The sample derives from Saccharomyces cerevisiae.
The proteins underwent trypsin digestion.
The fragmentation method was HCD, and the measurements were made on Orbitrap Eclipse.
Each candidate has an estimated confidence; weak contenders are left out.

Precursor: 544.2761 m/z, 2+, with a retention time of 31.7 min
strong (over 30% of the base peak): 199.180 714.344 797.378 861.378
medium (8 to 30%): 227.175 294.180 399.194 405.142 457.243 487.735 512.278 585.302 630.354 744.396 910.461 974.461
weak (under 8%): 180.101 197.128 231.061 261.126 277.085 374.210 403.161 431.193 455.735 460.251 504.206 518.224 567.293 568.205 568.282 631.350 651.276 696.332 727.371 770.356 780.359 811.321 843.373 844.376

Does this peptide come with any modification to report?
Yes. Present: oxidation on M3.

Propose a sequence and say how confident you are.
#1 LLM[Oxidation]EQYFK - 0.99

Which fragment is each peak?
199.180 a2; 227.175 b2; 261.126 int(LM[Oxidation]); 277.085 int(M[Oxidation]E); 294.180 y2; 374.210 b3; 399.194 y6-CH4SO(2+); 405.142 int(M[Oxidation]EQ); 431.193 y6(2+); 455.735 y7-CH4SO(2+); 457.243 y3; 487.735 y7(2+); 512.278 prec-CH4SO(2+); 518.224 int(LM[Oxidation]EQ); 567.293 y4-H2O; 568.205 int(M[Oxidation]EQY); 585.302 y4; 696.332 y5-H2O; 714.344 y5; 797.378 y6-CH4SO; 843.373 y6-H2O; 861.378 y6; 910.461 y7-CH4SO; 974.461 y7